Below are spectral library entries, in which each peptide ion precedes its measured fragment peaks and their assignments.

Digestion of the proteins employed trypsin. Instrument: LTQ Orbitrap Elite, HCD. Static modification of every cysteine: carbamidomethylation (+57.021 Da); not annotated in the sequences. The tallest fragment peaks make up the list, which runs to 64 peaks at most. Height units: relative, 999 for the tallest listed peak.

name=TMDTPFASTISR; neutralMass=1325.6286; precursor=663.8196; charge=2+
878.470 999 = y_8 | 1094.545 478 = y_10 | 205.100 344 = a_2 | 157.097 222 | 348.121 205 = b_3 |
979.517 159 = y_9 | 439.739 148 = y_8(2+) | 233.095 129 = b_2 | 634.349 128 = y_6 | 217.081 122 = internal-DT |
781.419 115 = y_7 | 563.315 111 = y_5 | 449.168 99 = b_4 | 776.471 94 | 840.498 88 |
1076.531 62 = y_10-H2O | 606.355 57 | 538.770 55 = y_10-H2O(2+) | 136.076 55 | 120.080 51 = F immonium |
175.119 45 = y_1 | 684.408 44 | 129.102 41 | 143.118 38 | 490.262 37 = y_9(2+) |
861.444 33 = y_8-NH3 | 173.128 31 = internal-IS-CO | 171.112 31 | 740.952 31 | 476.281 31 = y_4 |
147.112 30 | 654.817 29 = precursor-H2O(2+) | 646.318 26 | 288.202 25 | 935.486 25 |
159.091 25 | 330.112 25 = b_3-H2O | 247.074 23 = internal-MD | 178.053 23 | 658.366 23 |
431.160 22 = b_4-H2O | 860.449 22 | 262.150 21 = y_2 | 217.133 21 = internal-PF-CO | 130.086 19 |
201.123 19 = internal-IS | 254.150 18 | 215.139 18 = internal-TI | 189.087 18 = internal-ST | 245.128 17 = internal-PF |
862.494 17 | 594.673 17 | 645.312 17 | 263.138 16 | 743.457 16 |
862.016 16 | 481.257 16 = y_9-H2O(2+) | 157.111 16 | 827.448 16 | 842.504 15 |
1212.576 15 | 636.333 15 | 1050.511 14 | 871.478 14
END
Chance of being right: 0.99

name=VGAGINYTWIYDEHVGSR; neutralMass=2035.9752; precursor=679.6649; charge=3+
962.432 999 = y_8 | 1075.517 538 = y_9 | 1261.586 471 = y_10 | 143.117 408 = internal-GI-CO | 799.365 387 = y_7 |
285.155 326 = b_4 | 1041.493 304 | 136.076 293 = Y immonium | 173.128 277 | 820.376 273 = y_13(2+) |
157.097 266 = b_2 | 370.243 239 | 129.102 235 = a_2 | 681.816 234 = y_11(2+) | 159.092 233 = W immonium |
1362.661 232 = y_11 | 201.122 209 | 171.111 200 = internal-GI | 120.080 199 | 1363.643 199 |
319.172 184 = y_3 | 770.966 176 | 278.111 170 = internal-NY | 905.439 168 = y_15(2+) | 631.305 167 = y_10(2+) |
763.365 153 = y_12(2+) | 228.133 153 = b_3 | 555.298 152 = y_5 | 361.152 152 = internal-NYT-H2O | 183.148 149 |
825.442 149 | 1293.601 149 | 969.459 148 = y_17(2+) | 271.175 146 | 1014.519 146 |
496.212 145 | 664.360 144 | 1188.520 144 | 926.461 144 | 379.159 142 = internal-NYT |
250.118 142 = internal-NY-CO | 288.133 137 = internal-TW | 260.106 133 | 684.339 133 = y_6 | 841.958 127 |
147.112 127 | 603.368 122 | 253.128 119 | 418.238 117 = y_4 | 800.382 112 |
481.719 107 = y_8(2+) | 805.468 106 | 842.490 105 | 580.296 105 | 567.319 101 |
272.170 100 | 672.405 97 | 522.290 93 | 1177.572 93 | 949.435 92 |
169.096 91 | 935.493 90 | 788.909 90 | 811.426 89
END
Chance of being right: 0.99

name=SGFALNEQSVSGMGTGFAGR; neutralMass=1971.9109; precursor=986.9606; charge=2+
940.428 999 = y_10 | 1126.522 727 = y_12 | 1497.673 598 = y_15 | 292.128 468 = b_3 | 1383.635 468 = y_14 |
1254.595 466 = y_13 | 665.333 415 = y_7 | 1039.492 412 = y_11 | 363.166 403 = b_4 | 853.393 347 = y_9 |
1255.582 267 | 1398.701 220 | 178.053 211 | 1610.787 200 = y_16 | 507.267 176 = y_5 |
1237.575 176 = y_13-NH3 | 1629.672 174 | 120.080 172 = F immonium | 947.494 163 | 901.439 162 |
1384.615 162 | 136.075 160 | 159.090 160 | 210.025 154 | 865.446 137 |
539.327 135 | 175.118 132 = y_1 | 144.128 120 | 121.237 101 | 129.101 100 |
147.110 97 | 144.055 93
END
Chance of being right: 0.99